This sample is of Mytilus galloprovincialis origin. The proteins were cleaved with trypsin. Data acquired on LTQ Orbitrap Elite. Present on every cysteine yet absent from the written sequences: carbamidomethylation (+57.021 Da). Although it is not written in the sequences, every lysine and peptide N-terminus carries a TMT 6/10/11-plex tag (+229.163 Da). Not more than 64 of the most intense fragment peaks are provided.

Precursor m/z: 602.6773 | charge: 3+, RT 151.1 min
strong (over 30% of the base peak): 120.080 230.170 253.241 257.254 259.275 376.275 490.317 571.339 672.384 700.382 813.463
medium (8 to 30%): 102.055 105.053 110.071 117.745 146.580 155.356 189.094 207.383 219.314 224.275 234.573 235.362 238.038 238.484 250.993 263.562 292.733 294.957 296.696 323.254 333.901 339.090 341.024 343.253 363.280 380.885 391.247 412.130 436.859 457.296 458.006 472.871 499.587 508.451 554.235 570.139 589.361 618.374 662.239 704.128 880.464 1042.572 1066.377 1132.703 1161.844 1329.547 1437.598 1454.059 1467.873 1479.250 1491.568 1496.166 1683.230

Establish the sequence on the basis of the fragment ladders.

From precursor m/z 602.6773 and charge 3+, the neutral mass comes to 1805.010 Da.

Take water plus a proton (19.018) as the start and read the y series from the C-terminus:
y1 376.275: +357.257 = K(+229.16)
y2 490.317: +114.042 = N
y3 618.374: +128.057 = Q
y5 880.464: +262.090 = maybe D + F, or M + M; order not shown
The whole peptide (MH+) lies 925.55 above the last y ion, matching an unread stretch

The b-ion series, read from the N-terminus, with a start of 1.007 (one proton):
b1 343.253: +342.246 = L/I with the terminal +229.16
b2 457.296: +114.043 = N
b3 571.339: +114.043 = N
b4 700.382: +129.043 = E
b5 813.463: +113.081 = L/I

From b 813.463, y 880.464 and the neutral mass: 113.10 = L/I

Partial sequence: LNNELL<262.090>QNK. L is written for L/I.

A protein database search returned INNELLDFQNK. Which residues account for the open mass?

- DF: calculated 262.095, observed 262.090
The whole peptide comes to 1805.009 Da, against 1805.010 measured.

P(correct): 99%
Assigned peaks:
b4: 700.382
b3: 571.339
cleaved tag: 230.170
Imm-F: 120.080
y2: 490.317
y1: 376.275
b5: 813.463
a4: 672.384
y5: 880.464
b2: 457.296
b1: 343.253
y3: 618.374
Imm-E: 102.055